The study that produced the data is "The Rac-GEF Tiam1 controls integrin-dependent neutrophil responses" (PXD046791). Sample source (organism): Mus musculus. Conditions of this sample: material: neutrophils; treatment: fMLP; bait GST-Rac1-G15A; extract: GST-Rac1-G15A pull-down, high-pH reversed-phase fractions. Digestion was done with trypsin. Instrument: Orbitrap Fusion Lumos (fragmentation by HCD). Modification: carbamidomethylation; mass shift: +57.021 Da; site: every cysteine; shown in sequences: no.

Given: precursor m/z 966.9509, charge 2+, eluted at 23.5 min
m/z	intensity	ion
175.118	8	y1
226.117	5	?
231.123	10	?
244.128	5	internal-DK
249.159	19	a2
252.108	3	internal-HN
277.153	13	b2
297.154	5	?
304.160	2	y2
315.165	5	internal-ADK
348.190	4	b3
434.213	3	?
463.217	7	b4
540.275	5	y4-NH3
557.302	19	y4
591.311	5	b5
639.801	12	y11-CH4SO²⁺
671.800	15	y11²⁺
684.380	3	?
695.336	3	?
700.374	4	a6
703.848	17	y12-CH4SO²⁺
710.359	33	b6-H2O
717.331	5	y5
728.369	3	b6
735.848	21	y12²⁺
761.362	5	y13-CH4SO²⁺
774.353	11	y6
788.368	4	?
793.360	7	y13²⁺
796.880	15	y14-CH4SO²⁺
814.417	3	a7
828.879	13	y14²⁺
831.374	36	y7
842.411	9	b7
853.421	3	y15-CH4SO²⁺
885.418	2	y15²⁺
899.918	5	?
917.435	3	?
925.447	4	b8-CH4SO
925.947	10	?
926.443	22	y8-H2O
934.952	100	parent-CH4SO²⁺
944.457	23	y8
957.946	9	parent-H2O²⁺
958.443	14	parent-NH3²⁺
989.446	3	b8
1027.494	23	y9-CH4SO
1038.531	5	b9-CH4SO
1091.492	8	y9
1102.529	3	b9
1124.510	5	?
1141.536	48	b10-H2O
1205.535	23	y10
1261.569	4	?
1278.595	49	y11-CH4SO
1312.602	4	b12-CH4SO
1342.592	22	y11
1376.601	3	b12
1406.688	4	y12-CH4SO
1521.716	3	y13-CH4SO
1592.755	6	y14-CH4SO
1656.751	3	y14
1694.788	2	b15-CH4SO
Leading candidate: YIADKHNM[Oxidation]LGGCPK[Formyl]ER
Certainty: fairly confident, 90%
Modified residues: oxidation on M8 and formylation on K14
Formula: C81H129N25O26S2
Explained intensity: 92%
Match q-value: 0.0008
Protein: Glutathione S-transferase class-mu 26 kDa isozyme (P08515)
Measured neutral mass: 1931.887 Da